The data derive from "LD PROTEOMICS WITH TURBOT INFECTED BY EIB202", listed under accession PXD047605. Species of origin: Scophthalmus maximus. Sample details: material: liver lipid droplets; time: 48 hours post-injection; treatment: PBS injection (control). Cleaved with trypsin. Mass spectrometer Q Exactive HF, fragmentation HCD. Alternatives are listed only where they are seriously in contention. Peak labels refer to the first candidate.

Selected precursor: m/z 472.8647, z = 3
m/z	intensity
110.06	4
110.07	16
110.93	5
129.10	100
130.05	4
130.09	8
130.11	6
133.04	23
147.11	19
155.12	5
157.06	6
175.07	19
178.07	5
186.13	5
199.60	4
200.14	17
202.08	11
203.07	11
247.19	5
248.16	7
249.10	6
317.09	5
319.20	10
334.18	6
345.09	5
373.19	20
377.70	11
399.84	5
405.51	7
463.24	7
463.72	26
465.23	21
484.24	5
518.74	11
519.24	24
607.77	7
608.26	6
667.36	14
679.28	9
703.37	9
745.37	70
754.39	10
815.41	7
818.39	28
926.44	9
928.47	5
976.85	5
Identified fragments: 147.11 y1, 248.16 y2, 319.20 y3, 667.36 y7, 334.18 y7^2+, 754.39 y8, 377.70 y8^2+, 926.44 y10, 463.72 y10^2+, 607.77 y12^2+, 405.51 y12^3+, 203.07 b2, 129.10 y1-H2O, 130.09 y1-NH3, 518.74 y11-H2O^2+, 519.24 y11-NH3^2+, 345.09 b3-H2O, 175.07 a2, 202.08 int(SGG), 110.07 imm(H), 133.04 imm(C(cam)), 130.11 y1-H2O isotope
Leading candidate: DSC[Carbamidomethyl]QGDSGGPHATK (near certain)
Theoretical neutral mass: 1415.5736 Da | Explained intensity: 57% | Bonds covered: 7 of 13 | Protein: Coagulation factor IX (SMAX5B_006790, A0A2U9B7K1)